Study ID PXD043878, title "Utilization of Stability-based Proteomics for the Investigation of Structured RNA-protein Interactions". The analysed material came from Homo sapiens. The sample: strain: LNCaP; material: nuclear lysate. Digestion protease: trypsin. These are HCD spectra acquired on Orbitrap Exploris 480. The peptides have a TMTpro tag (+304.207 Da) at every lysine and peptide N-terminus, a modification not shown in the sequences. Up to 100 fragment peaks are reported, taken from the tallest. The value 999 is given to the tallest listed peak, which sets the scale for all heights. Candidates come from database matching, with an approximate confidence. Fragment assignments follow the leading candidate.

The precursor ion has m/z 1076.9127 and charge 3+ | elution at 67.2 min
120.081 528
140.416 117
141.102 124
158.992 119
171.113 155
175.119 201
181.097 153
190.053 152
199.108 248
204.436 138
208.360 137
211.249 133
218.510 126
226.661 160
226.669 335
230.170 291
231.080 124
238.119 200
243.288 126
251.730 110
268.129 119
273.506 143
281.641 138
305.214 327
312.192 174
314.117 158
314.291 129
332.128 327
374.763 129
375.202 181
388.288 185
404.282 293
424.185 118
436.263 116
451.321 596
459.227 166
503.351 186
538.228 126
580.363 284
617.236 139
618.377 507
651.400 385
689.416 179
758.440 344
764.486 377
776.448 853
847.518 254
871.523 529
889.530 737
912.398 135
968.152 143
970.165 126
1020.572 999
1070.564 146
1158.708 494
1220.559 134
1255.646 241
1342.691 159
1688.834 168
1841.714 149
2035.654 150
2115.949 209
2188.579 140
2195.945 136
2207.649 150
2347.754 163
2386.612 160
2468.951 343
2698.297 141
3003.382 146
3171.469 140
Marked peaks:
y1: 451.321
y2: 580.363
y3: 651.400
y4: 764.486
b1: 404.282
b2: 503.351
b3: 618.377
b4: 689.416
b5: 776.448
b6: 889.530
b7: 1020.572
y5-64: 847.518
y8-64: 1158.708
b5-18: 758.440
b6-18: 871.523
PTI internal: 312.192
PSM(+15.99)-18 internal: 314.117
PSM(+15.99) internal: 332.128
PTIM(+15.99) internal: 459.227
tag ion: 305.214
Proposed peptide: VVDASIMPSM(+15.99)VSGNLNAPTIM(+15.99)IAEK (90%)
Modifications: oxidation on M10 and oxidation on M21; Mass error: +1.9 ppm; Explained intensity: 49%; Taxon: Homo sapiens; Neutral mass: 3227.716 Da